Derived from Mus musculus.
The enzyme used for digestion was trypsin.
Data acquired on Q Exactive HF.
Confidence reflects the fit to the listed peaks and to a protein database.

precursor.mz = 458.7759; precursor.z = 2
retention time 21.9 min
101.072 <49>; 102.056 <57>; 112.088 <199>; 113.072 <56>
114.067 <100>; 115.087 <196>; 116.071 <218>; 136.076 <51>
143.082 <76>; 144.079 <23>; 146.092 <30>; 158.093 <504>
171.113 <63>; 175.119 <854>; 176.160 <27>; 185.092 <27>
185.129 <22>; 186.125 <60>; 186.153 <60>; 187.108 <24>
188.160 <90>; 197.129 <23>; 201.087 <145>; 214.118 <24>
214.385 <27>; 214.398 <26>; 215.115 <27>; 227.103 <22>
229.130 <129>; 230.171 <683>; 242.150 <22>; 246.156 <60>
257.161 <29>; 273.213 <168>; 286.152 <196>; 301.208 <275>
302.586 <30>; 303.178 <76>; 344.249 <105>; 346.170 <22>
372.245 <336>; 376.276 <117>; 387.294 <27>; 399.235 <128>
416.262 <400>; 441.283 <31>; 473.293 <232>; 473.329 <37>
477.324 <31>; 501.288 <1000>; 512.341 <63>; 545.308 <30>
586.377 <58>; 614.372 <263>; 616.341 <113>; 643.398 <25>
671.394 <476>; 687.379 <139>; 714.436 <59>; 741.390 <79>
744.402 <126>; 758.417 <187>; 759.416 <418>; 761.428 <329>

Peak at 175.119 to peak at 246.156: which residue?
The gap amounts to 71.037; the matching residue is alanine (A) at residue mass 71.037.

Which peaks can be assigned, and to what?
m/z 175.119: y1 +R
m/z 246.156: y2 +A
m/z 303.178: y3 +G
m/z 416.262: y4 +L
m/z 545.308: y5 +E
m/z 616.341: y6 +A
m/z 301.208: b1 +(tmt)-A
m/z 372.245: b2 +A
m/z 501.288: b3 +E
m/z 614.372: b4 +L
m/z 671.394: b5 +G
m/z 158.093: y1-NH3
m/z 229.130: y2-NH3
m/z 286.152: y3-NH3
m/z 399.235: y4-NH3
m/z 273.213: a1
m/z 344.249: a2
m/z 473.293: a3
m/z 586.377: a4
m/z 643.398: a5
m/z 171.113: internal LG
m/z 201.087: internal AE
m/z 242.150: internal LGA
m/z 102.056: imm E
m/z 112.088: imm R-NH3
m/z 230.171: cleaved tag

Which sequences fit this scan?
#1 (tmt)-AAELGAR	secure